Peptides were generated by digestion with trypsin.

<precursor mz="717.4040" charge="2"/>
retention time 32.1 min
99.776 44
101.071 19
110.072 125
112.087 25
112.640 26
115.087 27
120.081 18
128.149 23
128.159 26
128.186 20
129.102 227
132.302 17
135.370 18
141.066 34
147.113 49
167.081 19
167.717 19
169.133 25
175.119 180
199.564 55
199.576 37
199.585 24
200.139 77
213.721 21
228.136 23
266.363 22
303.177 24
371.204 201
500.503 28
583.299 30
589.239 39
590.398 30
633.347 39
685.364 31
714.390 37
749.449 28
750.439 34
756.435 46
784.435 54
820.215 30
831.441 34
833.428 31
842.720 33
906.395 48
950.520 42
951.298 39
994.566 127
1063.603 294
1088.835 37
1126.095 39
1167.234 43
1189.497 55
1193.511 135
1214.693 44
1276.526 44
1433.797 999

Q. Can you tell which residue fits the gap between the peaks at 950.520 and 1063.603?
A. The spacing comes out at 113.083. That corresponds to leucine or isoleucine (L/I), residue mass 113.084.

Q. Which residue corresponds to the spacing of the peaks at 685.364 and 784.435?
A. Observed 99.071, residue mass 99.068, matched to valine (V).

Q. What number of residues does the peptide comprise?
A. A total of 13 residues.

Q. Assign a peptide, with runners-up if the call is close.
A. RVDISNVPLHGAR
ID confidence: almost certain, 99%

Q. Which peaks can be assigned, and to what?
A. 110.072 (imm. H), 112.087 (imm. R-NH3), 175.119 (y1), 303.177 (y3), 371.204 (b3), 633.347 (y6-NH3), 685.364 (b6), 749.449 (y7), 756.435 (a7), 784.435 (b7), 950.520 (y9), 994.566 (b9), 1063.603 (y10), 1433.797 (parent)

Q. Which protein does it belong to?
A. Putative sj-Ts1 (G4VLL6), residues 52 to 64.

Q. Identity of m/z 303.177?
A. You are looking at y3 at m/z 303.177, which corresponds to the last 3 residues (GAR), charge 1+.

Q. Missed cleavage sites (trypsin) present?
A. Missed sites: 1, after R1.